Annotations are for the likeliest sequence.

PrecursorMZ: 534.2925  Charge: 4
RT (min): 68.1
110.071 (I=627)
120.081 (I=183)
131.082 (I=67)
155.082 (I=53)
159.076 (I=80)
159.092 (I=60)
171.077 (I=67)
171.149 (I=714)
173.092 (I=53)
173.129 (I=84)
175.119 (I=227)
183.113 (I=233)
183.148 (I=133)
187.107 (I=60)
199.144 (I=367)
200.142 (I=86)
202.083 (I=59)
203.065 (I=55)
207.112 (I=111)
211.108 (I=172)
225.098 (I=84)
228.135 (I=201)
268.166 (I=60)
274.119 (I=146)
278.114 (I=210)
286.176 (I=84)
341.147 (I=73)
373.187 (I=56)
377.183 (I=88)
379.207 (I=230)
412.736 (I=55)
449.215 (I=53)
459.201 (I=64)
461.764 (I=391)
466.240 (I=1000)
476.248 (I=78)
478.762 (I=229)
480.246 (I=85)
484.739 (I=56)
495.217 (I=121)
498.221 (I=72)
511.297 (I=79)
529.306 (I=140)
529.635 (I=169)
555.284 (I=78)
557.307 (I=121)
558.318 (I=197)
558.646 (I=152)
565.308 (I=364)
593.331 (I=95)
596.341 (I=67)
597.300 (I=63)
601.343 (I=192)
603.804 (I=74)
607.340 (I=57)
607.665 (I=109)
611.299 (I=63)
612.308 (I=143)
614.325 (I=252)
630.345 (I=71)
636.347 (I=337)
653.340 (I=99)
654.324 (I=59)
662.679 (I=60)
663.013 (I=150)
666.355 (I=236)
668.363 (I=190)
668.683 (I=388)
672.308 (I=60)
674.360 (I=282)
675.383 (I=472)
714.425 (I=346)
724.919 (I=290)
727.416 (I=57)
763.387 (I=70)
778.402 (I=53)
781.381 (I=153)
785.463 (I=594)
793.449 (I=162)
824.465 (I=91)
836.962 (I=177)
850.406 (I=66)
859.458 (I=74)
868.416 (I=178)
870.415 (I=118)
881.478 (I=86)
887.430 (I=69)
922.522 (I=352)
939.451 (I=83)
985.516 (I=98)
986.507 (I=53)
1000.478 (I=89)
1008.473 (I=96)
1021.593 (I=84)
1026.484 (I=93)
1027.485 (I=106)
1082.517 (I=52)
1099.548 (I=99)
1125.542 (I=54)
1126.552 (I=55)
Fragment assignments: Imm-H 110.071; Imm-F 120.081; y1 175.119; a2 200.142; b2-NH3 211.108; b2 228.135; int(SFSH) 459.201; y8^2 461.764; y9^2 511.297; y15^3 529.306; y16^3 558.318; y5 601.343; y17^3 607.340; y18^3 636.347; b13-H2O^2 666.355; y19^3 674.360; y13^2 675.383; y6 714.425; y14^2 724.919; y7 785.463; y15^2 793.449; y16^2 836.962; y8 922.522; b10 1000.478; y9 1021.593
Proposed sequence: LNSFSHVGTGIVHAINNVVR [99%]
Modified residues: none | Chemical formula: C94H152N30O27 | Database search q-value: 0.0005 | Protein match: Collagen alpha-2(VI) chain (Col6a2, A6JKC0) | Observed mass: 2133.141 Da | Cleavage: one end was not made by the enzyme

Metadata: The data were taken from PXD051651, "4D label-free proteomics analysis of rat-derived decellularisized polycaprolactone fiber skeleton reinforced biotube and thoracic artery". The sample was sourced from Rattus norvegicus. Sample details: material: decellularized polycaprolactone fiber reinforced biotube. For digestion, trypsin was used. Acquisition details: instrument Orbitrap Fusion, fragmentation HCD.